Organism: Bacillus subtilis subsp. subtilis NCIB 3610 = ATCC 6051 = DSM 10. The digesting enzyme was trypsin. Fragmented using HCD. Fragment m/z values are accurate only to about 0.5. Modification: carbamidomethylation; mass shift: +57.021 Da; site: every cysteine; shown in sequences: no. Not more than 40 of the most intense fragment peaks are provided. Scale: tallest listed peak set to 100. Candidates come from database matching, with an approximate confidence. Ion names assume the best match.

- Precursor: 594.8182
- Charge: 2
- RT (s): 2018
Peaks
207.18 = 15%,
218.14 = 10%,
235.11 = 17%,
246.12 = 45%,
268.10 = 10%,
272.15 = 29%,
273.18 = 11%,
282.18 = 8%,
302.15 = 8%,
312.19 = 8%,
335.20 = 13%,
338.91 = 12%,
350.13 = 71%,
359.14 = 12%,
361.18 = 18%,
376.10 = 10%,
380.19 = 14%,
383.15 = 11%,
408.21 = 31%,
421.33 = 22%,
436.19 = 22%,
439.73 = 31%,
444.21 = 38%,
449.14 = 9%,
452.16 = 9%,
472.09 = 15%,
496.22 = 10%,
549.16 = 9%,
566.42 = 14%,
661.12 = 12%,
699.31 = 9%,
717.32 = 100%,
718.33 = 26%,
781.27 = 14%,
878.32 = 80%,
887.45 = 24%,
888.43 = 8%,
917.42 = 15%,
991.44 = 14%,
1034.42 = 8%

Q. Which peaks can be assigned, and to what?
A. 335.20 y(3) +STK | 436.19 y(4) +T | 549.16 y(5) +L | 717.32 y(7) +PA | 887.45 y(9) +GL | 1034.42 y(10) +M[+15.9949] | 566.42 y(11)^2+ +P | 302.15 b(3) +GPM[+15.9949] | 472.09 b(5) +GL | 699.31 y(7)-H2O | 350.13 y(7)-H2O^2+ | 359.14 b(4) or y(7)^2+ | 444.21 y(9)^2+ or a(5) | 718.33 y(7) isotope | 888.43 y(9) isotope

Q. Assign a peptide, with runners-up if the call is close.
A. GPM[+15.9949]GLPALTSTK (confidence 99%)

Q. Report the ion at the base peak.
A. m/z 717.32 is y(7): the last 7 residues (PALTSTK), charge 1+.

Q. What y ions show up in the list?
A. y3, y4, y5, y7, y9, y10 and y11.

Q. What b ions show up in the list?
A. b3 and b5.

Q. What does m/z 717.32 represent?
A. m/z 717.32 = y(7); the last 7 residues (PALTSTK), charge 1+.